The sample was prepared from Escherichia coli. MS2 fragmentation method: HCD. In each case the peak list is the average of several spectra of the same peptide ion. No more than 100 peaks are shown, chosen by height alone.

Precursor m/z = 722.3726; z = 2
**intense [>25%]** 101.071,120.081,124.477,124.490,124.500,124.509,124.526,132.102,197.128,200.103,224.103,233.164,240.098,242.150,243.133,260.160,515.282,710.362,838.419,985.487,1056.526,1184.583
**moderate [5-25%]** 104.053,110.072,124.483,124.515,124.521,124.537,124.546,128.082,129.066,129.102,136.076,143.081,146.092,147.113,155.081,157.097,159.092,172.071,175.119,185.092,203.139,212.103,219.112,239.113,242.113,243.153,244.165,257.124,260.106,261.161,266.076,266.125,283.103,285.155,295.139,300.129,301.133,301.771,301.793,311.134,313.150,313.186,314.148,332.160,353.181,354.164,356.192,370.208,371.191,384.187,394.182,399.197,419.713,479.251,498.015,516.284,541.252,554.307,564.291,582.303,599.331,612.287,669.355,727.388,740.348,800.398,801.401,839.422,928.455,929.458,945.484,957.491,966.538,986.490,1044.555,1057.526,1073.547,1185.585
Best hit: SPFIHQQFAQQL
P(correct): 99%
Next best: nothing close
PTMs: none
Theoretical neutral mass: 1442.7306 Da
Matched intensity: 43%
Protein: Shikimate dehydrogenase (NADP(+)) (aroE, P15770)
Peaks accounted for:
y1: 132.102
y2: 260.160
b2: 185.092
b3: 332.160
b5: 582.303
b6: 710.362
b7: 838.419
b7++: 419.713
b8: 985.487
b9: 1056.526
b10: 1184.583
y2-H2O: 242.150
y2-NH3: 243.133
y3-H2O: 370.208
y3-NH3: 371.191
b3-H2O: 314.148
b5-H2O: 564.291
a2: 157.097
a5: 554.307
a8: 957.491
HQQ internal: 394.182
HQQF internal: 541.252
immonium Q: 101.071
immonium H: 110.072
immonium F: 120.081
y2-H2O isotope: 243.153
y2 isotope: 261.161
b7 isotope: 839.422
b8 isotope: 986.490
b9 isotope: 1057.526
b10 isotope: 1185.585